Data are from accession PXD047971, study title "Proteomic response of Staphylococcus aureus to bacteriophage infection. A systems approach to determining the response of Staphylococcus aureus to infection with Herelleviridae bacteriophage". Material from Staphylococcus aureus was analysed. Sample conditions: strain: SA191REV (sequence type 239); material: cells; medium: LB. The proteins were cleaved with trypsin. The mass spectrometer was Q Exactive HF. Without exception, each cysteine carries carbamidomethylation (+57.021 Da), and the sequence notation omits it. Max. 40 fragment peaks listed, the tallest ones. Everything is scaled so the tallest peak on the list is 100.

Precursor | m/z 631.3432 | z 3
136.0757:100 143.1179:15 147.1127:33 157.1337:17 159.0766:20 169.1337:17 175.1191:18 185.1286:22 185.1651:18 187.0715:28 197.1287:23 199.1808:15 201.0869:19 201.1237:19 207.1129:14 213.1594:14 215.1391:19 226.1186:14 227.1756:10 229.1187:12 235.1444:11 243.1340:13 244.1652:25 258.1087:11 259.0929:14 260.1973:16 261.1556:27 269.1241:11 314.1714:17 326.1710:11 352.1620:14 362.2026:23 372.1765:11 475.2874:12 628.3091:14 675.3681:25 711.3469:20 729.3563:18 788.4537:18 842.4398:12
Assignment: PVYPGNTLYVIAEITNK
Posterior probability: 0.99
Mods: none | Elemental formula: C88H138N20O26 | Calculated monoisotopic mass: 1891.0091 Da | Precursor mass error: -0.7 ppm | Cleavages seen: 10 of 16 | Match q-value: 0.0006 | Measured neutral mass: 1891.008 Da
Explained peaks: 136.0757 -> imm(Y) | 147.1127 -> y1 | 157.1337 -> internal IA-28 | 169.1337 -> a2 | 185.1286 -> internal IA | 185.1651 -> internal VI-28 | 197.1287 -> b2 | 201.0869 -> internal AE | 213.1594 -> internal VI | 215.1391 -> internal TL | 243.1340 -> internal EI | 261.1556 -> y2 | 269.1241 -> internal PGN | 314.1714 -> internal IAE | 362.2026 -> y3 | 475.2874 -> y4 | 628.3091 -> b6 | 675.3681 -> y6 | 711.3469 -> b7-18 | 729.3563 -> b7 | 788.4537 -> y7 | 842.4398 -> b8